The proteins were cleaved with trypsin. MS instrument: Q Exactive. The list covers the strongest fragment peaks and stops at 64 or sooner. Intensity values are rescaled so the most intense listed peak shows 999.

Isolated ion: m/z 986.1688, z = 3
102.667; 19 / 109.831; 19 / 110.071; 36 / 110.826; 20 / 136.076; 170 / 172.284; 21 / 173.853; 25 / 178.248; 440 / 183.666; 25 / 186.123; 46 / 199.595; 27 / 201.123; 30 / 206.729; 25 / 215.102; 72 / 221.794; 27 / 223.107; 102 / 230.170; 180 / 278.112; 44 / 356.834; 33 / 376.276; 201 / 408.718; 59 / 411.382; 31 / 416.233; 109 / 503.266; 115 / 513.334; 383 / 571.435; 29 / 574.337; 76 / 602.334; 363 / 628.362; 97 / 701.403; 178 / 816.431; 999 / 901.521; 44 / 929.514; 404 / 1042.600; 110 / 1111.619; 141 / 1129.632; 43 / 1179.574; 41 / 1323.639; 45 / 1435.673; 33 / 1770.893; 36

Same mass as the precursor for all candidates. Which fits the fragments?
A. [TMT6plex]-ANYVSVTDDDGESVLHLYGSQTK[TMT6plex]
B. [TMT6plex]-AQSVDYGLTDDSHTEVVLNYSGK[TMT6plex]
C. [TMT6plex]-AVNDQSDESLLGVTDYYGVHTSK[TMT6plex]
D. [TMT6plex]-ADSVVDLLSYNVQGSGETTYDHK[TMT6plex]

The answer is [TMT6plex]-ADSVVDLLSYNVQGSGETTYDHK[TMT6plex], option D. b and y ions that find a matching peak: 1 for A, 1 for B, 2 for C and 13 for D.

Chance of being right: 99%
Marked peaks: 110.071 -> immonium H, 136.076 -> immonium Y, 201.123 -> LS internal, 215.102 -> VD internal, 230.170 -> tag ion, 278.112 -> YN internal, 376.276 -> y1, 416.233 -> b2, 503.266 -> b3, 513.334 -> y2, 574.337 -> a4, 602.334 -> b4, 628.362 -> y3, 701.403 -> b5, 816.431 -> b6, 901.521 -> a7, 929.514 -> b7, 1042.600 -> b8, 1111.619 -> b9-H2O, 1129.632 -> b9, 1179.574 -> y8, 1323.639 -> y10